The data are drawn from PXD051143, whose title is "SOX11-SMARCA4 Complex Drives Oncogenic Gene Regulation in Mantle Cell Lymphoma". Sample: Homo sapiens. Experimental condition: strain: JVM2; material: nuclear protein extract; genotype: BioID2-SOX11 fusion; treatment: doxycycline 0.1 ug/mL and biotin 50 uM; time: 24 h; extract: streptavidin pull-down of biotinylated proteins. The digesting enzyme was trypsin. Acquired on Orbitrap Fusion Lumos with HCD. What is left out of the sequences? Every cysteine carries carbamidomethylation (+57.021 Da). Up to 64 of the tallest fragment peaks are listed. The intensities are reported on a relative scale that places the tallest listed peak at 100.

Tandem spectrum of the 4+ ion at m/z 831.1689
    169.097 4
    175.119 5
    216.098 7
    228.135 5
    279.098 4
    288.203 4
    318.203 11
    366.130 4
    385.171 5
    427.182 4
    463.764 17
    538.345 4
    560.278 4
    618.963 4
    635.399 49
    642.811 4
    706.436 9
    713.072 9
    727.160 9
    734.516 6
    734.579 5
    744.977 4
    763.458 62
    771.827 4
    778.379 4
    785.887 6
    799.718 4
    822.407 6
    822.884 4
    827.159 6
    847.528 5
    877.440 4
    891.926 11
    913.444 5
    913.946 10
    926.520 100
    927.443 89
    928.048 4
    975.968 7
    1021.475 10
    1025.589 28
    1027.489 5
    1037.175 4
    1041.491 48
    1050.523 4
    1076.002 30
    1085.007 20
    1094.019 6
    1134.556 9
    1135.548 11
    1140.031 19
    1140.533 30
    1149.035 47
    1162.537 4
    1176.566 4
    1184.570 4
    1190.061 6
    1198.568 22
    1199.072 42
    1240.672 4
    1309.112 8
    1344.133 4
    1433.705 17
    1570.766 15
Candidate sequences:
1. FERPQYAEILADHPDAPMSQVYGAPHLLR [high, 99%]
Theoretical neutral mass: 3320.6401 Da
Explained intensity: 82%
Bonds covered: 17 of 28
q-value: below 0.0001
Organism: Homo sapiens
Precursor neutral mass: 3320.646 Da
Residues the ladder does not order: F1-E8, L10-D12, P14-D15, H26-L27
Explained peaks: 926.520 [y8]; 927.443 [b16^2]; 763.458 [y7]; 635.399 [y5]; 1041.491 [b18^2]; 1149.035 [b20^2]; 1199.072 [b21^2 iso1]; 1076.002 [b19-H2O^2]; 1140.533 [b20-NH3^2]; 1025.589 [y9]; 1198.568 [b21^2]; 1085.007 [b19^2]; 1140.031 [b20-H2O^2]; 463.764 [y8^2]; 1433.705 [b12]; 1570.766 [b13]; 318.203 [y5^2]; 891.926 [b15^2]; 1021.475 [b8]; 706.436 [y6]; 1134.556 [b9]; 975.968 [b17^2]; 216.098 [internal-SQ]; 785.887 [b13^2]; 1190.061 [b21-NH3^2]; 175.119 [y1]; 228.135 [internal-QV]; 538.345 [y4]; 1240.672 [y11]; 1344.133 [b24^2]; 288.203 [y2]; 169.097 [internal-AP]